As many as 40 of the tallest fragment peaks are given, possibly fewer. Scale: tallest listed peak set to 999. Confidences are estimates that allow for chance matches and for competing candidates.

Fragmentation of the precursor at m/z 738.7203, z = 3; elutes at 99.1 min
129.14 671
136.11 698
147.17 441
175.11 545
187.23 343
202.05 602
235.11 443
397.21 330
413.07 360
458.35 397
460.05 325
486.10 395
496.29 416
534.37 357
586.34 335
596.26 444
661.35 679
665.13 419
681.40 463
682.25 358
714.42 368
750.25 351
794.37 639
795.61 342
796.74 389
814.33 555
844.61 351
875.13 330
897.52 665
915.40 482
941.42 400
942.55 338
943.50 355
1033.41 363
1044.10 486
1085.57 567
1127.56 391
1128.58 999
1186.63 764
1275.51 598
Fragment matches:
- 136.11: immonium Y
- 147.17: y1+
- 458.35: b8++
- 596.26: b5+
- 814.33: b7+
- 915.40: b8+
- 1085.57: y9+
- 1186.63: y10+
Putative peptide: NRPVEFATITDYLDTFALK (prob. 99%)
Mods: none | Theoretical neutral mass: 2213.1368 Da | Precursor mass error: +1.0 ppm | Intensity explained: 23% | Organism: Xenopus laevis

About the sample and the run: The sample was obtained from Xenopus laevis. Recorded for this sample: material: egg extract; extract: biotinylated H3.3 N-terminal tail peptide pull-down, streptavidin beads. The peptides come from proteins digested with trypsin. The instrument was Orbitrap Fusion, and the fragmentation method was HCD. Fragment m/z values are accurate only to about 0.5.